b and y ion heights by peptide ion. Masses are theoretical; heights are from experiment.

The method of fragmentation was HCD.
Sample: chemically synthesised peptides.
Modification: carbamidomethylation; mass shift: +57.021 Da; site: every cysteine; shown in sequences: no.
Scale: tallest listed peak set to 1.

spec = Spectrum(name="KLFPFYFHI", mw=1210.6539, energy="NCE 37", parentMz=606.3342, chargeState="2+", MZ=np.array([242.186,269.161,389.255,412.211,416.229,579.293,633.376,726.361,796.439,823.414,943.508,970.482]), ab=np.array([0.10,1.00,0.15,0.11,0.27,0.13,0.03,0.11,0.05,0.29,0.05,0.13]), ion=["b(2)","y(2)","b(3)","y(6)++","y(3)","y(4)","b(5)","y(5)","b(6)","y(6)","b(7)","y(7)"])

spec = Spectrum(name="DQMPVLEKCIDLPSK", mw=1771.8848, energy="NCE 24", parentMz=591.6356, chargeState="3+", MZ=np.array([244.093,331.198,375.133,444.282,545.284,559.309,601.826,651.360,699.887,765.407,832.423,960.518]), ab=np.array([0.43,0.04,0.08,0.07,0.01,0.02,0.04,0.03,1.00,0.62,0.02,0.01]), ion=["b(2)","y(3)","b(3)","y(4)","y(9)++","y(5)","y(10)++","y(11)++","y(12)++","y(13)++","y(7)","y(8)"])

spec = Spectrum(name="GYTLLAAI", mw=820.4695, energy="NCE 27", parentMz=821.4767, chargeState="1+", MZ=np.array([132.102,203.139,221.092,274.176,322.140,387.260,435.224,500.344,548.308,619.345,690.382]), ab=np.array([0.03,0.16,0.12,0.10,1.00,0.15,0.95,0.07,0.58,0.83,0.56]), ion=["y(1)","y(2)","b(2)","y(3)","b(3)","y(4)","b(4)","y(5)","b(5)","b(6)","b(7)"])

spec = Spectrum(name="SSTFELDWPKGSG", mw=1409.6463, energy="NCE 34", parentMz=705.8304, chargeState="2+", MZ=np.array([163.071,175.071,220.093,276.119,348.188,423.187,445.241,552.230,631.320,746.347,859.431,988.473,1135.542,1236.589]), ab=np.array([0.02,0.05,0.01,0.06,0.16,0.03,1.00,0.04,0.26,0.13,0.14,0.11,0.05,0.02]), ion=["y(2)","b(2)","y(3)","b(3)","y(4)","b(4)","y(5)","b(5)","y(6)","y(7)","y(8)","y(9)","y(10)","y(11)"])

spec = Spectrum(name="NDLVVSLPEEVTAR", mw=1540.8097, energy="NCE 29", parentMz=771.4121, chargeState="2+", MZ=np.array([175.119,230.077,246.156,343.161,347.204,442.230,446.272,541.298,575.315,628.330,704.357,801.410,914.494,1001.526,1100.595,1199.663,1312.747]), ab=np.array([0.04,0.33,0.01,1.00,0.03,0.37,0.04,0.06,0.05,0.02,0.01,0.97,0.21,0.76,0.94,0.31,0.03]), ion=["y(1)","b(2)","y(2)","b(3)","y(3)","b(4)","y(4)","b(5)","y(5)","b(6)","y(6)","y(7)","y(8)","y(9)","y(10)","y(11)","y(12)"])

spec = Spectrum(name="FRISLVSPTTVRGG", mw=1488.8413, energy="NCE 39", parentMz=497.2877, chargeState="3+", MZ=np.array([252.650,289.162,304.177,344.193,388.230,402.242,417.261,489.278,504.293,590.326,617.377,687.378,716.445,774.410,803.477,873.479]), ab=np.array([0.02,0.10,0.13,0.26,0.23,0.03,0.03,0.65,0.33,0.87,1.00,0.79,0.39,0.27,0.17,0.01]), ion=["b(4)++","y(3)","b(2)","y(7)++","y(4)","b(7)++","b(3)","y(5)","b(4)","y(6)","b(5)","y(7)","b(6)","y(8)","b(7)","y(9)"])